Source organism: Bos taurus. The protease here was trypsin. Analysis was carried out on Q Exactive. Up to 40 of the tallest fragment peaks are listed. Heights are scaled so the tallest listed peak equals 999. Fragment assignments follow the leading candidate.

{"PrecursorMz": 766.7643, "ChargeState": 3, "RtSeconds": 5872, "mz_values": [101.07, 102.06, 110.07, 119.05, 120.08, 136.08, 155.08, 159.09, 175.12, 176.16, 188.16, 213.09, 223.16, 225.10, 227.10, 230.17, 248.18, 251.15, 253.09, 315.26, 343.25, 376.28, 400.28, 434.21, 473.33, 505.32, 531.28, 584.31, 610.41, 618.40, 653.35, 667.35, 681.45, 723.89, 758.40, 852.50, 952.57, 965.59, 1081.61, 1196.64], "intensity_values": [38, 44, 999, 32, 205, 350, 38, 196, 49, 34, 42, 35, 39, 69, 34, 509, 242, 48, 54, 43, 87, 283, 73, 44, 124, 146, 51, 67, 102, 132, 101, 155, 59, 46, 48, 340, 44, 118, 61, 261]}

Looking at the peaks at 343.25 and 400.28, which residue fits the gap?
For a gap of 57.03, the match is glycine (G), with residue mass 57.02.

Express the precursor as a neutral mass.
Multiplying (m/z − 1.00728) by 3 gives a neutral mass of 2297.271 Da.

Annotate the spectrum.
{"y1": 376.28, "y2": 505.32, "y3": 618.40, "y5": 852.50, "y6": 965.59, "b1": 343.25, "b2": 400.28, "b4": 610.41, "b5": 681.45, "b8": 952.57, "b9": 1081.61, "b10": 1196.64, "b11(2+)": 667.35, "b12(2+)": 723.89, "b13-H2O(2+)": 758.40, "a1": 315.26, "int GP": 155.08, "int HL-CO": 223.16, "int DH-CO": 225.10, "int HL": 251.15, "int DH": 253.09, "imm E": 102.06, "imm H": 110.07, "imm F": 120.08, "tag ion": 230.17}

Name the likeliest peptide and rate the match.
(tmt)-LGPLAGDVEDHLSFLEK(tmt), probability 0.99

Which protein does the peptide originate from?
Apolipoprotein A-IV (APOA4, Q32PJ2), residues 329 to 345.

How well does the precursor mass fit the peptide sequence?
Computed m/z 766.7630, giving +1.6 ppm error.

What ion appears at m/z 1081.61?
m/z 1081.61 = b9; the first 9 residues (LGPLAGDVE), charge 1+.

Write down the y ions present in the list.
y1, y2, y3, y5 and y6.